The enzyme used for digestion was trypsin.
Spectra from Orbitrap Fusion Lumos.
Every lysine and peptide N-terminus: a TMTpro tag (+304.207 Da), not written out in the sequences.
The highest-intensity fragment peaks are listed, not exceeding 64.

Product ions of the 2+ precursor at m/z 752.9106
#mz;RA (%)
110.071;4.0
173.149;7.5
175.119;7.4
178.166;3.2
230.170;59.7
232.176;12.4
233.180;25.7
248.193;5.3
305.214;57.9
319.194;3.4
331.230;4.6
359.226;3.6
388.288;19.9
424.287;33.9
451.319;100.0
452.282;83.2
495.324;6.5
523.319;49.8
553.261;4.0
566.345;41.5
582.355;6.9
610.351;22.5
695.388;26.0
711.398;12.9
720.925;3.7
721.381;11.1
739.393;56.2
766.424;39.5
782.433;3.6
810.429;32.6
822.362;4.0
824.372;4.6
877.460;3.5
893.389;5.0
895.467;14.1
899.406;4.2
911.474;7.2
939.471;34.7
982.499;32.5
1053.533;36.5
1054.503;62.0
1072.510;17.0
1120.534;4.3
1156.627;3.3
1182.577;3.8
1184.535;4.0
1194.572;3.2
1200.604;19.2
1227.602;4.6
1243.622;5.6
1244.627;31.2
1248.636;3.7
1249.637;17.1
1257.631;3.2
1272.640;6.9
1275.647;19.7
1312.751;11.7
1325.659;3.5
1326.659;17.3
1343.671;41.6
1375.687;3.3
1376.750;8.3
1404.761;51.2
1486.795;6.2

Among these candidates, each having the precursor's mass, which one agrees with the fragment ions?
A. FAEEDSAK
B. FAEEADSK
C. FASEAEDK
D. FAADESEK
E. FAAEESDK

Option C: FASEAEDK.

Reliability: 99%
Assignments: 451.319 = y1, 566.345 = y2, 695.388 = y3, 766.424 = y4, 895.467 = y5, 982.499 = y6, 1053.533 = y7, 452.282 = b1, 523.319 = b2, 610.351 = b3, 739.393 = b4, 810.429 = b5, 939.471 = b6, 1054.503 = b7, 877.460 = y5-H2O, 721.381 = b4-H2O, 424.287 = a1, 495.324 = a2, 582.355 = a3, 711.398 = a4, 782.433 = a5, 911.474 = a6, 305.214 = cleaved tag